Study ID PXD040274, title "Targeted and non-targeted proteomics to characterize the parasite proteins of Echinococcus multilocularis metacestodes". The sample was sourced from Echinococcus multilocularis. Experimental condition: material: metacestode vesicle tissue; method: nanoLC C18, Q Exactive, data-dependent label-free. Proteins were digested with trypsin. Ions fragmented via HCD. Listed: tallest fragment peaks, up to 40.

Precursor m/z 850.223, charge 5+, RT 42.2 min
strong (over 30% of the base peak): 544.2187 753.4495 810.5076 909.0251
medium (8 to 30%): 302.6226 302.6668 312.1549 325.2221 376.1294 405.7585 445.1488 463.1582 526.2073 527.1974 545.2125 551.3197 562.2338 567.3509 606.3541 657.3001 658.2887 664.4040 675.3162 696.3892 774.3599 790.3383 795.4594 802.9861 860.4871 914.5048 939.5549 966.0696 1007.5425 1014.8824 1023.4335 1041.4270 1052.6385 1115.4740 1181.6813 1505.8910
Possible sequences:
1. C(+57.02)NTSVLDEADTPQDHEFWTALPDVPVKELEPPKEVIK | very likely
Monoisotopic mass: 4246.0780 Da
Bond coverage: 13 of 36
Neutral mass: 4246.079 Da
Order not shown by the fragments: C1-T3, E8-L21, P25-K27, P31-K37
Peak assignments: 312.1549 internal PDV, 325.2221 internal PVK, 376.1294 b3, 405.7585 y7^2+, 445.1488 b4-H2O, 463.1582 b4, 544.2187 b5-H2O, 545.2125 b5-NH3, 551.3197 internal PPKEV, 562.2338 b5, 567.3509 internal PVKEL, 606.3541 y16^3+, 657.3001 b6-H2O, 658.2887 b6-NH3, 664.4040 internal PPKEVI, 675.3162 b6, 696.3892 internal PVKELE, 753.4495 y13^2+, 790.3383 b7, 802.9861 y14^2+, 810.5076 y7, 860.4871 y15^2+, 909.0251 y16^2+, 939.5549 y8, 1052.6385 y9, 1115.4740 b19-NH3^2+, 1181.6813 y10, 1505.8910 y13